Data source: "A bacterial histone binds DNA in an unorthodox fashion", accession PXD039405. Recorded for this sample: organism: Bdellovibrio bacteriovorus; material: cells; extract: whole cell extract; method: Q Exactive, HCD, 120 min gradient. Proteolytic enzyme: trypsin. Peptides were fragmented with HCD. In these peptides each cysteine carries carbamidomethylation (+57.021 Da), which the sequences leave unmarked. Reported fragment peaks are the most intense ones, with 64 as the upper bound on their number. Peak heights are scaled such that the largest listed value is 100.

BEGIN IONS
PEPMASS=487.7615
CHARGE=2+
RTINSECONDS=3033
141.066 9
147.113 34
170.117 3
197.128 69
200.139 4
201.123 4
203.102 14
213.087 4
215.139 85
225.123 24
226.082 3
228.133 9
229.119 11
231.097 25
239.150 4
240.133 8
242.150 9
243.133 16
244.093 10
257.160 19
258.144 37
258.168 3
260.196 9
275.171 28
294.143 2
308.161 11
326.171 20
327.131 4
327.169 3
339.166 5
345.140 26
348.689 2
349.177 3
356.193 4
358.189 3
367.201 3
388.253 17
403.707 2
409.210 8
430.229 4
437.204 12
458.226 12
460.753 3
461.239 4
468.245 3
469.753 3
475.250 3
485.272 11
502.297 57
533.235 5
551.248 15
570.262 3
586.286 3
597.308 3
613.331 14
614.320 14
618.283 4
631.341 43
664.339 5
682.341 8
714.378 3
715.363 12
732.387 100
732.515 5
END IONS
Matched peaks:
- y1 +K, 147.113
- y2 +Q, 275.171
- y3 +L, 388.253
- y4 +N, 502.297
- y5 +E, 631.341
- y6 +T, 732.387
- b2 +EL, 243.133
- y2-H2O, 257.160
- y2-NH3, 258.144
- y4-NH3, 485.272
- y5-H2O, 613.331
- y6-H2O, 714.378
- y6-NH3, 715.363
- b2-H2O, 225.123
- b3-H2O, 326.171
- b6-H2O, 682.341
- a2, 215.139
- int. NL-CO, 200.139
- int. TE-CO, 203.102
- int. TE-H2O, 213.087
- int. EN-H2O, 226.082
- int. NL, 228.133
- int. TE, 231.097
- int. LQ, 242.150
- int. EN, 244.093
- int. TEN-H2O, 327.131
- int. TEN, 345.140
- int. NLQ, 356.193
- int. LTEN, 458.226
Candidate: ELTENLQK
Confidence in the match: confident
Not ruled out: n/a
Formula: C41H71N11O16; Calculated mass: 973.5080 Da; Error: +0.4 ppm; Intensity explained: 72%; Backbone bonds with an ion: 6 of 7; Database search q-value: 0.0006; Protein: PLD phosphodiesterase domain-containing protein (B9G79_01555, A0A1Z3N4E1); Residues: 154-161; Measured neutral mass: 973.508 Da